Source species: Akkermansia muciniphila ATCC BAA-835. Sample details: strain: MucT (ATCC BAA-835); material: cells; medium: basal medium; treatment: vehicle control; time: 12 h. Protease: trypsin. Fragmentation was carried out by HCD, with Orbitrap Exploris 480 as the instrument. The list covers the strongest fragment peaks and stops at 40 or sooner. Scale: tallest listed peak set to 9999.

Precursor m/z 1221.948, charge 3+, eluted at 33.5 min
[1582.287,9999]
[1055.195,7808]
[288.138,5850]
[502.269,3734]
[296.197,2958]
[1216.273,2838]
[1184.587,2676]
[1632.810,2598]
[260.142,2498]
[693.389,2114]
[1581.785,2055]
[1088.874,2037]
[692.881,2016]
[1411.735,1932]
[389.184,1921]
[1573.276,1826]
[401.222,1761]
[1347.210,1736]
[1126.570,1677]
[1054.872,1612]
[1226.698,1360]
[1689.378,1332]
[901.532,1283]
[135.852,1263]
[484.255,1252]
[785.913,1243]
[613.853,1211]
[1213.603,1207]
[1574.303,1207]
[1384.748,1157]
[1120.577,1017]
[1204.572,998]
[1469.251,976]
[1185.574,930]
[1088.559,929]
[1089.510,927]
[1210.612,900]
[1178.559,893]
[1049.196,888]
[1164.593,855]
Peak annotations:
mz,ion
901.53,y7
1226.70,y10
613.85,y10^2
1384.75,y12
692.88,y12^2
785.91,y14^2
1581.79,y29^2
288.14,b2
401.22,b3
502.27,b4
1573.28,y29-17^2
484.26,b4-18
260.14,a2
1216.27,prec-17^3
389.18,internal C(+71.04)LT
693.39,y12^2 iso1
Call: IC(+71.04)LTPEDEGTHELGLSIVDADGTPLDKERMPIK
Confidence: about even, 40%